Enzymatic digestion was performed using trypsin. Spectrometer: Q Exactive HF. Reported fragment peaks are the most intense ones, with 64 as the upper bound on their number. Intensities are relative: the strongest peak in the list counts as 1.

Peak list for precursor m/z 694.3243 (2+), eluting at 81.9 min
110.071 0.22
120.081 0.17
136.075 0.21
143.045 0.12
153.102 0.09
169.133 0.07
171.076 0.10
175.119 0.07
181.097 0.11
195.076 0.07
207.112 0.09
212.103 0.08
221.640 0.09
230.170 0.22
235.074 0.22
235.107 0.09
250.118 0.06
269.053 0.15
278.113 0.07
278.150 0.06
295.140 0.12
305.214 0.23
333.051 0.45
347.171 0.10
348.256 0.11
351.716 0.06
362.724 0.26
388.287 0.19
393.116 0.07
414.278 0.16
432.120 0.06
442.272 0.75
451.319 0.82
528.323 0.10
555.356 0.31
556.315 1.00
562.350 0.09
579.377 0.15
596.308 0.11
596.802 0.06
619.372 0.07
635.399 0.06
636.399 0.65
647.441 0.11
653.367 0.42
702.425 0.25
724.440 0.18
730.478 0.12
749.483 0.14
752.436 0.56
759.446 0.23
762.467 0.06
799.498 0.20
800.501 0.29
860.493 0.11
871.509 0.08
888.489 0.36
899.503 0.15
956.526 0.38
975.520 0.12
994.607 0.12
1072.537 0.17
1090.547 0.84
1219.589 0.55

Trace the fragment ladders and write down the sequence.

Precursor (2+) at m/z 694.3243: neutral mass 1386.634 Da.

b ladder (N-terminus first), start = proton (1.007):
b1 442.272: +441.265 = H with the terminal +304.21
b2 556.315: +114.043 = N
b3 653.367: +97.052 = P
b4 752.436: +99.069 = V
b5 899.503: +147.067 = F
b6 956.526: +57.023 = G
From the last b ion to the whole peptide (MH+, less water): 413.10 = an unassigned stretch

These steps get as far as [+304.2071]-HNPVFG[413.10], leaving the gaps open.

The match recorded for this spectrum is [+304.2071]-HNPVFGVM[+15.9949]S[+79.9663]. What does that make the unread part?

Gap 413.10 -> VM[+15.9949]S[+79.9663] (413.102)
Calculated mass 1386.633 Da; observed 1386.634 Da.

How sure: 0.99
Fragment assignments:
556.32: b2
442.27: b1
752.44: b4
333.05: y2
653.37: b3
956.53: b6
305.21: intact tag
235.07: y2-H3PO4
110.07: H immonium
724.44: a4
120.08: F immonium
414.28: a1
269.05: y2-CH4SO
899.50: b5
528.32: a2
871.51: a5
432.12: y3
Probably co-isolated: [+304.2071]-HIFGESDELIGQK[+304.2071] (3+, m/z 694.39): y1 451.32, b2 555.36, y2 579.38, y3 636.40, b3 702.43, y4 749.48, b4 759.45, b5 888.49, b6 975.52, b7 1090.55, b8 1219.59